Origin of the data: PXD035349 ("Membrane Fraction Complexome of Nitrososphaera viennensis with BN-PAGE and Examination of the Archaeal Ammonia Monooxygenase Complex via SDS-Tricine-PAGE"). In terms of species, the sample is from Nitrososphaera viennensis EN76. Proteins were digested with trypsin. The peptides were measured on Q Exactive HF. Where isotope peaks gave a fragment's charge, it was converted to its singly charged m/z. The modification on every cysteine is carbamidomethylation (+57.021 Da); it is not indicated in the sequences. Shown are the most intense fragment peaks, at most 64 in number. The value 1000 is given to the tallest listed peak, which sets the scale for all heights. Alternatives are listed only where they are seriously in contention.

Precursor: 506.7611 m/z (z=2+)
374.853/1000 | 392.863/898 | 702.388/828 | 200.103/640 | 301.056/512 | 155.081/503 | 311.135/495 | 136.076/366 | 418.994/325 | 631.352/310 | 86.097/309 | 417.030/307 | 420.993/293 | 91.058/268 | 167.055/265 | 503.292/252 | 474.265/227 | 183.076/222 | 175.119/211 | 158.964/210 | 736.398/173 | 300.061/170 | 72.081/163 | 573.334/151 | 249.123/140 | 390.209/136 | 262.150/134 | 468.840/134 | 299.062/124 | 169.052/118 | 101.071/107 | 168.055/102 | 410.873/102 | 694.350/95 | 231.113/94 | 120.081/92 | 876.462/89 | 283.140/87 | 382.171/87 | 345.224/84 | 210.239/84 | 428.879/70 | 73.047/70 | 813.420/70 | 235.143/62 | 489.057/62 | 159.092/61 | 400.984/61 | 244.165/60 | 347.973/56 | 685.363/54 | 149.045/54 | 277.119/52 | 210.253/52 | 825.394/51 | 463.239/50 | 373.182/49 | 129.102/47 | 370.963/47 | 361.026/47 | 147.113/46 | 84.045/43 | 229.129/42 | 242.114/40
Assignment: EFYVEVAR
ID confidence: highly likely
Could also be: none close
Molecular formula: C47H69N11O14 | Error: +5.0 ppm | Bonds covered: 5 of 7 | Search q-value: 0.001 | Precursor neutral mass: 1011.508 Da | Order not shown by the fragments: E1-F2, V6-A7
Peak annotations: 175.12 y1, 345.22 y3, 474.27 y4, 573.33 y5, 736.40 y6, 277.12 b2, 229.13 y2-NH3, 249.12 a2, 72.08 Imm-V, 84.05 Imm-E-H2O, 120.08 Imm-F, 136.08 Imm-Y